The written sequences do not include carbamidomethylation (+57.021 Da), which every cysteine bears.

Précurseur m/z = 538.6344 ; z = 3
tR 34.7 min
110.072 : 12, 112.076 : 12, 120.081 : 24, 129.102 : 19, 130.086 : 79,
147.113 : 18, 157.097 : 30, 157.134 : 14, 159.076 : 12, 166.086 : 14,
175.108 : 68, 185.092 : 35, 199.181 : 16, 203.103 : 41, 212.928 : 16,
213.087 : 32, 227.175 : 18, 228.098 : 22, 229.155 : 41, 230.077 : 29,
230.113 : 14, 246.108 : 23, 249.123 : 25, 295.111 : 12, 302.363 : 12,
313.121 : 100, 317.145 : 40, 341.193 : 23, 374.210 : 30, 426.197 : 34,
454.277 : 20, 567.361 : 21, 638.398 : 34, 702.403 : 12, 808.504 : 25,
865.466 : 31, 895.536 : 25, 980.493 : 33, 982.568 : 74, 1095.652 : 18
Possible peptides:
1. TTSSAAISSGLALLGHK (99%)
Mods: none
Mass error: +1.8 ppm
Intensity explained: 57%
Backbone bonds with an ion: 10 of 16
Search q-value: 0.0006
Protein: Septum site-determining protein MinD (minD, A0A2S6EY78)
Location: 17-33
Species: Legionella pneumophila
Fragment matches: 110.072 [H immonium], 129.102 [y1-H2O+], 130.086 [y1-NH3+], 147.113 [y1+], 159.076 [SA internal], 175.108 [a2+], 185.092 [b2-H2O+], 199.181 [LL-CO internal], 203.103 [b2+], 227.175 [LL internal], 228.098 [SSA-H2O internal], 230.113 [SAA internal], 246.108 [SSA internal], 317.145 [SSAA internal], 341.193 [y3+], 454.277 [y4+], 567.361 [y5+], 638.398 [y6+], 808.504 [y8+], 895.536 [y9+], 982.568 [y10+], 1095.652 [y11+]

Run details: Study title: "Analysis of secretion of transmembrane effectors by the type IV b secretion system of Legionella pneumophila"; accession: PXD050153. In terms of species, the sample is from Legionella pneumophila. Proteolytic enzyme: trypsin. Acquisition: HCD on Q Exactive.